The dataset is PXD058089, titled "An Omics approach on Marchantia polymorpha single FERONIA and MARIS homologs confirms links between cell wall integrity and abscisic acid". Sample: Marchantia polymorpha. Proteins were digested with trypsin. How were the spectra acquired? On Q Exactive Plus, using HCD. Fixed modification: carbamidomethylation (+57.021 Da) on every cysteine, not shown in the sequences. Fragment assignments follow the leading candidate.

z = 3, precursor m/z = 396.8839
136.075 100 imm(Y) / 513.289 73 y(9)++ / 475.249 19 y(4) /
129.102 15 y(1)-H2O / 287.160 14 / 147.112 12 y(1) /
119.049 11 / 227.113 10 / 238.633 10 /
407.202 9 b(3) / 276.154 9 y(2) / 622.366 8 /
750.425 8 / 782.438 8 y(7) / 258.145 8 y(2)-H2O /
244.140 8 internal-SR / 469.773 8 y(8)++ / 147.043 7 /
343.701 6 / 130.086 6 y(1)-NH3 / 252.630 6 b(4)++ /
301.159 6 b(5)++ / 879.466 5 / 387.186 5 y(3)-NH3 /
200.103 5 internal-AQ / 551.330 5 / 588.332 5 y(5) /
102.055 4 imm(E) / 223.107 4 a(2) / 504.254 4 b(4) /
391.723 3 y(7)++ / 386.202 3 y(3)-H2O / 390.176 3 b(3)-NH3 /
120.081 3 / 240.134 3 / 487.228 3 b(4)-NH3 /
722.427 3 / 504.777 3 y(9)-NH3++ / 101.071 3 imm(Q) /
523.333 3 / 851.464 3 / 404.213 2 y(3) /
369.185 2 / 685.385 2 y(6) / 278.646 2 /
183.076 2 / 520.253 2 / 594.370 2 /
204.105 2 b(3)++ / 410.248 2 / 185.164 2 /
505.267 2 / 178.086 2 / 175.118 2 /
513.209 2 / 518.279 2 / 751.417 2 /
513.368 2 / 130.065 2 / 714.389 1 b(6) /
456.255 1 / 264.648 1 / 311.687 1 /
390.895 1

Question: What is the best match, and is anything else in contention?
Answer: YSRPPLAQEK
P(correct): 99%

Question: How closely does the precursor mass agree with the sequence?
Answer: That is an error of 0.0 ppm, since the calculated m/z is 396.8839.

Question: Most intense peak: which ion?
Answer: The peak at m/z 136.075 is the ion imm(Y), which here means the immonium ion of tyrosine.

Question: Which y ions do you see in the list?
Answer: y1, y2, y3, y4, y5, y6, y7, y8 and y9.